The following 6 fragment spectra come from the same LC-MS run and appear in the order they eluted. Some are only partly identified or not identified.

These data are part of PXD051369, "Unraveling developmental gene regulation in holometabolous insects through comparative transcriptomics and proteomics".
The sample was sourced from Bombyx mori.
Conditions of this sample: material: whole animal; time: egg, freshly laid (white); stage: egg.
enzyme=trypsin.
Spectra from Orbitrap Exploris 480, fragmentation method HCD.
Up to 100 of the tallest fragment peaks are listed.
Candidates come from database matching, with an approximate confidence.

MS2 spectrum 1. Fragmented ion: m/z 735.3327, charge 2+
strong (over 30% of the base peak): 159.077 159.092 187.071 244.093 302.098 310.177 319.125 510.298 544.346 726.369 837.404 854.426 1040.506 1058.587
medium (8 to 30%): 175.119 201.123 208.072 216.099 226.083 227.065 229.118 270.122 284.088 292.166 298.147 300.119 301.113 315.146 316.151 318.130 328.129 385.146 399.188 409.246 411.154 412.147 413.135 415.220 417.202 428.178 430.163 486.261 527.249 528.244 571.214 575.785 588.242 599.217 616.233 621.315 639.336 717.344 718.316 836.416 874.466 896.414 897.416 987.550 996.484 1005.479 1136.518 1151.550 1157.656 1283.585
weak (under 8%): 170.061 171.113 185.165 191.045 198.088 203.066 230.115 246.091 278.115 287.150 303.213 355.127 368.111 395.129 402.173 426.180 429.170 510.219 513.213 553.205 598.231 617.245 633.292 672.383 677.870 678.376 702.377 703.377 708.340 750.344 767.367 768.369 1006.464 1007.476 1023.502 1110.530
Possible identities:
1) GEDQWQSETVYK - confident
Modifications: none | Chemical formula: C64H92N16O24 | Matched intensity: 56%
Ion assignments: 310.177 (y2) | 409.246 (y3) | 510.298 (y4) | 639.336 (y5) | 726.369 (y6) | 854.426 (y7) | 1040.506 (y8) | 1283.585 (y10) | 187.071 (b2) | 302.098 (b3) | 616.233 (b5) | 292.166 (y2-H2O) | 836.416 (y7-H2O) | 837.404 (y7-NH3) | 575.785 (y9-H2O++) | 633.292 (y10-H2O++) | 284.088 (b3-H2O) | 412.147 (b4-H2O) | 413.135 (b4-NH3) | 598.231 (b5-H2O) | 159.077 (a2) | 588.242 (a5) | 198.088 (int QS-H2O) | 201.123 (int TV) | 216.099 (int QS) | 244.093 (int DQ) | 287.150 (int QW-CO) | 300.119 (int SET-H2O) | 315.146 (int QW) | 318.130 (int SET) | 159.092 (imm W)

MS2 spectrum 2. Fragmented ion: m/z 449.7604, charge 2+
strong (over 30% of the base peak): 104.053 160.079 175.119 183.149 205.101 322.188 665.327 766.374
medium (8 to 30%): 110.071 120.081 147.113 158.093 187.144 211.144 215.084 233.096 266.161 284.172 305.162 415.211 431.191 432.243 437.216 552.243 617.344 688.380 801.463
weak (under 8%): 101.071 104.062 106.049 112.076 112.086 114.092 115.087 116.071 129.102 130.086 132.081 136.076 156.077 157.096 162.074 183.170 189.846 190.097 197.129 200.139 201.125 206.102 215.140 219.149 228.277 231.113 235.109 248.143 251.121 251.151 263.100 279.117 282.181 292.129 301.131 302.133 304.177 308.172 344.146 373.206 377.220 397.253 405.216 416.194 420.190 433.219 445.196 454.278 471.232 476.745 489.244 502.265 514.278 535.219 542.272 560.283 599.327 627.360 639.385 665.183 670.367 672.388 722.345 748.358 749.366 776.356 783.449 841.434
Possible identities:
1) PLAYGIHK - confident
Modifications: none | Chemical formula: C43H67N11O10 | Matched intensity: 24%
Ion assignments: 147.113 (y1) | 284.172 (y2) | 397.253 (y3) | 454.278 (y4) | 617.344 (y5) | 688.380 (y6) | 801.463 (y7) | 211.144 (b2) | 282.181 (b3) | 502.265 (b5) | 129.102 (y1-H2O) | 130.086 (y1-NH3) | 266.161 (y2-H2O) | 183.149 (a2) | 292.129 (int AYG) | 308.172 (int GIH) | 405.216 (int LAYG) | 471.232 (int YGIH) | 110.071 (imm H) | 136.076 (imm Y)

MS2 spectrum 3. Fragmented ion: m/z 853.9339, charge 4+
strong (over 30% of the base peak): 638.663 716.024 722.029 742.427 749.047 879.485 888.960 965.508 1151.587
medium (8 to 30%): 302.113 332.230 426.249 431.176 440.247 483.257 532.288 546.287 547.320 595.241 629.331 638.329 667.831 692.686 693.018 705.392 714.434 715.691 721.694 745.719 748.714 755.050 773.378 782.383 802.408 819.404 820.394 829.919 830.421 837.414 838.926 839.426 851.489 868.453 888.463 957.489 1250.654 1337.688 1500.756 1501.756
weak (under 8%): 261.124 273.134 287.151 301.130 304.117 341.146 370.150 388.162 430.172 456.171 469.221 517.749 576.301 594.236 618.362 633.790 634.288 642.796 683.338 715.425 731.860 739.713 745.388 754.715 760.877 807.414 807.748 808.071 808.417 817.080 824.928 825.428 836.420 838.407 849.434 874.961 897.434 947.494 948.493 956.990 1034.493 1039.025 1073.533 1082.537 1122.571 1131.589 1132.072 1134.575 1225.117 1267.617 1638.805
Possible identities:
1) FRVEPLHPDQDQTLVHYSVWPYSASQK(cam)K - leaning
2) FRVEPLHPDQDQTLVHYSVWPYSASQKK(cam) - doubtful
The doubt is over which residue is modified.
Ion assignments under the best match: 332.230 (y2) | 547.320 (y4) | 618.362 (y5) | 705.392 (y6) | 868.453 (y7) | 965.508 (y8) | 483.257 (y8++) | 1151.587 (y9) | 576.301 (y9++) | 1250.654 (y10) | 1337.688 (y11) | 1500.756 (y12) | 819.404 (y13++) | 1267.617 (y21++) | 532.288 (b4) | 742.427 (b6) | 879.485 (b7) | 440.247 (b7++) | 546.287 (b9++) | 667.831 (b11++) | 731.860 (b12++) | 782.383 (b13++) | 838.926 (b14++) | 888.463 (b15++) | 956.990 (b16++) | 638.329 (b16+++) | 692.686 (b17+++) | 721.694 (b18+++) | 754.715 (b19+++) | 947.494 (y8-H2O) | 287.151 (b2-NH3) | 773.378 (b13-H2O++) | 829.919 (b14-H2O++) | 1122.571 (b19-H2O++) | 714.434 (a6) | 851.489 (a7) | 849.434 (precursor-H2O++++) | 261.124 (int PY) | 273.134 (int HY-CO) | 301.130 (int HY) | 341.146 (int PDQ) | 370.150 (int HYS-H2O) | 388.162 (int HYS) | 456.171 (int PDQD) | 634.288 (int PYSASQ) | 638.663 (b16+++ M+1) | 693.018 (b17+++ M+1) | 722.029 (b18+++ M+1) | 755.050 (b19+++ M+1) | 830.421 (b14-H2O++ M+1) | 839.426 (b14++ M+1) | 888.960 (b15++ M+1) | 957.489 (b16++ M+1) | 1501.756 (y12 M+1)

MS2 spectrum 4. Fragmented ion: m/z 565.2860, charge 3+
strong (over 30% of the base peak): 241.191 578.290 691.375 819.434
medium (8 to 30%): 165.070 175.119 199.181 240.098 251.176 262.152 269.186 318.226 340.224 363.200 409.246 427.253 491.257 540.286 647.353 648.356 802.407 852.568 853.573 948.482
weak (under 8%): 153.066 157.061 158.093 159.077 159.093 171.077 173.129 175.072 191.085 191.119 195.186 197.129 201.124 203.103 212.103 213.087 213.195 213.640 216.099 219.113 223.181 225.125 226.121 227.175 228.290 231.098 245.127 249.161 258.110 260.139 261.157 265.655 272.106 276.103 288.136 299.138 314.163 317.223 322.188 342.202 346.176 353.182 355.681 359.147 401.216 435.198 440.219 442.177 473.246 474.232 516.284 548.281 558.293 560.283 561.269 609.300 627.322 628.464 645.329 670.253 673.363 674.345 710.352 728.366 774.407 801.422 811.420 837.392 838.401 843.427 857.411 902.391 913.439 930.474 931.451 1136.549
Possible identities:
1) (ac)-LIASMSTEQLSQTSR - fairly confident
Modifications: acetylation on the N-terminus | Chemical formula: C69H120N20O27S | Matched intensity: 67%
Ion assignments: 175.119 (y1) | 262.152 (y2) | 363.200 (y3) | 491.257 (y4) | 578.290 (y5) | 691.375 (y6) | 819.434 (y7) | 948.482 (y8) | 1136.549 (y10) | 269.186 (b2) | 340.224 (b3) | 427.253 (b4) | 558.293 (b5) | 645.329 (b6) | 158.093 (y1-NH3) | 245.127 (y2-NH3) | 346.176 (y3-NH3) | 473.246 (y4-H2O) | 474.232 (y4-NH3) | 560.283 (y5-H2O) | 561.269 (y5-NH3) | 673.363 (y6-H2O) | 674.345 (y6-NH3) | 801.422 (y7-H2O) | 802.407 (y7-NH3) | 401.216 (y7-H2O++) | 930.474 (y8-H2O) | 931.451 (y8-NH3) | 251.176 (b2-H2O) | 409.246 (b4-H2O) | 540.286 (b5-H2O) | 627.322 (b6-H2O) | 728.366 (b7-H2O) | 857.411 (b8-H2O) | 241.191 (a2) | 159.077 (int AS) | 173.129 (int LS-CO) | 201.124 (int LS) | 203.103 (int TE-CO) | 213.087 (int TE-H2O) | 216.099 (int SQ) | 231.098 (int TE) | 240.098 (int EQ-H2O) | 258.110 (int EQ)

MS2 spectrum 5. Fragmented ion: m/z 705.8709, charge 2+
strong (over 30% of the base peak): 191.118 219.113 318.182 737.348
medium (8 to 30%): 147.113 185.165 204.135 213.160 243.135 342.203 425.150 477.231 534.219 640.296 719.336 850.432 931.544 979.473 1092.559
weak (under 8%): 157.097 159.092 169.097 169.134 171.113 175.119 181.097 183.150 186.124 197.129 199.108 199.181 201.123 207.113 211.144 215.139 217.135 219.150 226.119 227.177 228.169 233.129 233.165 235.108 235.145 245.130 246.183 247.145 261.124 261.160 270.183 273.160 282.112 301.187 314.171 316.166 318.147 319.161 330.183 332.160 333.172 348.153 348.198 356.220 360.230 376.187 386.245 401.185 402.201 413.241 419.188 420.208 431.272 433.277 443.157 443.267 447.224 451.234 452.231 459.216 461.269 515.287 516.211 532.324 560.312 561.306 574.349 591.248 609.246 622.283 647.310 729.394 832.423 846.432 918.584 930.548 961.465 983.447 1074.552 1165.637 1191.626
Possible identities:
1) AFVLELPYGTDGK isolated at M+1 - confident
Modifications: none | Chemical formula: C66H100N14O20 | Matched intensity: 72% | Organism: Bombyx mori
Ion assignments: 147.113 (y1) | 204.135 (y2) | 319.161 (y3) | 420.208 (y4) | 477.231 (y5) | 640.296 (y6) | 737.348 (y7) | 850.432 (y8) | 979.473 (y9) | 1092.559 (y10) | 1191.626 (y11) | 219.113 (b2) | 318.182 (b3) | 560.312 (b5) | 186.124 (y2-H2O) | 402.201 (y4-H2O) | 459.216 (y5-H2O) | 622.283 (y6-H2O) | 719.336 (y7-H2O) | 832.423 (y8-H2O) | 961.465 (y9-H2O) | 1074.552 (y10-H2O) | 191.118 (a2) | 183.150 (int LP-CO) | 185.165 (int VL-CO) | 211.144 (int LP) | 213.160 (int VL) | 215.139 (int LE-CO) | 219.150 (int FV-CO) | 233.129 (int PY-CO) | 243.135 (int LE) | 247.145 (int FV) | 261.124 (int PY) | 318.147 (int PYG) | 342.203 (int VLE) | 356.220 (int LEL) | 360.230 (int FVL) | 534.219 (int PYGTD)

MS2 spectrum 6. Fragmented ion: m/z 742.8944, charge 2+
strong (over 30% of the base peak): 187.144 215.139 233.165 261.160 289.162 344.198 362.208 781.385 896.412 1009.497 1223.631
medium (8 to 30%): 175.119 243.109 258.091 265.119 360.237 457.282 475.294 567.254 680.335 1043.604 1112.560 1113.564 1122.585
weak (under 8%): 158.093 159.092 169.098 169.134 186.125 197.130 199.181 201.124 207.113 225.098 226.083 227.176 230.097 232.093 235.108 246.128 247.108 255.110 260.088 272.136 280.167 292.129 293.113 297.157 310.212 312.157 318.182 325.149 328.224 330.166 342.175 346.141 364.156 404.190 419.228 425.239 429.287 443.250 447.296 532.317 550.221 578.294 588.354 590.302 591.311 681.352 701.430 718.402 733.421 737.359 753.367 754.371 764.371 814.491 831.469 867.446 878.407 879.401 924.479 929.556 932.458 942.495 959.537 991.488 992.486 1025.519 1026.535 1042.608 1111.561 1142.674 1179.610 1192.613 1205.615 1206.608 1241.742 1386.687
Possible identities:
1) FITLIDTLYDNR isolated at M+1 - confident
Modifications: none | Chemical formula: C68H106N16O21 | Matched intensity: 71% | Organism: Bombyx mori
Ion assignments: 175.119 (y1) | 289.162 (y2) | 404.190 (y3) | 567.254 (y4) | 680.335 (y5) | 781.385 (y6) | 896.412 (y7) | 1009.497 (y8) | 1122.585 (y9) | 1223.631 (y10) | 261.160 (b2) | 362.208 (b3) | 475.294 (b4) | 158.093 (y1-NH3) | 272.136 (y2-NH3) | 550.221 (y4-NH3) | 878.407 (y7-H2O) | 991.488 (y8-H2O) | 1205.615 (y10-H2O) | 1206.608 (y10-NH3) | 344.198 (b3-H2O) | 457.282 (b4-H2O) | 233.165 (a2) | 447.296 (a4) | 187.144 (int IT-CO) | 197.130 (int IT-H2O) | 199.181 (int LI-CO) | 215.139 (int IT) | 227.176 (int LI) | 310.212 (int ITL-H2O) | 312.157 (int IDT-H2O) | 328.224 (int ITL) | 330.166 (int IDT) | 443.250 (int TLID) | 992.486 (y8-H2O M+1)